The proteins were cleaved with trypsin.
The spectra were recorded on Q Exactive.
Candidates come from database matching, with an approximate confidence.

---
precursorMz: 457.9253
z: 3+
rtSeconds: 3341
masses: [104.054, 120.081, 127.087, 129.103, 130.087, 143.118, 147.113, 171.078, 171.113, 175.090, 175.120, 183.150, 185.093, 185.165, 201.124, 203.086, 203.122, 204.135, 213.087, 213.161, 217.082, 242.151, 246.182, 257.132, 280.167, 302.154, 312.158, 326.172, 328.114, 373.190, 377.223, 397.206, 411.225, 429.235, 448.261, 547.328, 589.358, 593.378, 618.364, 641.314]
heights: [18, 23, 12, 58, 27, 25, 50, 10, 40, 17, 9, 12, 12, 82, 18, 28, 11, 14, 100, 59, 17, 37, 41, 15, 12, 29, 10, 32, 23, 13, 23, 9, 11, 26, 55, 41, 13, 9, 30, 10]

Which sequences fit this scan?
- VLTDPDLAVAMVK (confidence 0.99)

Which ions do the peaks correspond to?
213.09 → DP internal
185.17 → a2
213.16 → b2
129.10 → y1-H2O
448.26 → y4
147.11 → y1
547.33 → y5
246.18 → y2
171.11 → AV internal
242.15 → AVA internal
326.17 → PDL internal
618.36 → y6
302.15 → VAM internal
203.09 → AM internal
130.09 → y1-NH3
429.24 → b4
143.12 → AV-CO internal
377.22 → y3
328.11 → DPD internal
104.05 → Imm-M
175.09 → AM-CO internal
217.08 → TD internal
373.19 → AVAM internal
185.09 → DP-CO internal
411.23 → b4-H2O
641.31 → b6
397.21 → PDLA internal

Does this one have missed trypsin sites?
Zero.

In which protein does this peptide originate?
Large ribosomal subunit protein bL25 (rplY, A0AA87TEQ7, Treponema medium), residues 169 to 181.

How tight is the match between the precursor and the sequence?
With a calculated m/z of 457.9233, the error comes to +4.5 ppm.